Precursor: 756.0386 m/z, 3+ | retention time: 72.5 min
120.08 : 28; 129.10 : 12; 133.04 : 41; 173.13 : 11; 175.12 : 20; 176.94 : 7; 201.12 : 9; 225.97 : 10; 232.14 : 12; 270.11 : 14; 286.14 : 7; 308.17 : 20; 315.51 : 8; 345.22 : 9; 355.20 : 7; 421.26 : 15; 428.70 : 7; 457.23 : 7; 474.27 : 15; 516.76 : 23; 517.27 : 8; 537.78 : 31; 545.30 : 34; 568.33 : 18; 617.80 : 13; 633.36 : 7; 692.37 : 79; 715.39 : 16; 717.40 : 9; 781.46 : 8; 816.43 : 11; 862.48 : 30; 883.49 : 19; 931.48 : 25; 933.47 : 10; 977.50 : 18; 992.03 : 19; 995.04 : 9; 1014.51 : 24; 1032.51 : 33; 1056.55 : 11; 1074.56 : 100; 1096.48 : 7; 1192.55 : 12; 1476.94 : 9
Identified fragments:
| m/z | ion |
|---|---|
| 120.08 | imm F |
| 133.04 | imm C(cam) |
| 175.12 | y1 |
| 232.14 | y2 |
| 270.11 | int. PDG |
| 286.14 | int. DGL |
| 308.17 | b3 |
| 345.22 | y3 |
| 421.26 | b4 |
| 457.23 | b8-18(2+) |
| 474.27 | y4 |
| 516.76 | b9(2+) |
| 537.78 | y10(2+) |
| 545.30 | y5 |
| 568.33 | b5 |
| 617.80 | y11(2+) |
| 692.37 | y6 |
| 715.39 | b6 |
| 816.43 | b7 |
| 862.48 | y8 |
| 931.48 | b8 |
| 977.50 | y9 |
| 1014.51 | b9-18 |
| 1032.51 | b9 |
| 1056.55 | y10-18 |
| 1074.56 | y10 |
| 1192.55 | b10 |
What it could be:
#1 AVHIFFTDTC[Carbamidomethyl]PDGLFAEIGR	0.99
PTMs: carbamidomethylation on C10
Share of listed intensity explained: 79%
Bond coverage: 16 of 19
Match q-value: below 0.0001
Precursor neutral mass: 2265.094 Da

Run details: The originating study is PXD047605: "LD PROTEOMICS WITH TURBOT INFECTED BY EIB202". Sample species: Scophthalmus maximus. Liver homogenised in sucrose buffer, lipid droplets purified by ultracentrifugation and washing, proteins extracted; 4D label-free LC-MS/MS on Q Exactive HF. The sample: material: liver lipid droplets; time: 48 hours post-injection; treatment: PBS injection (control). Protease: trypsin. Setup: Q Exactive HF, HCD.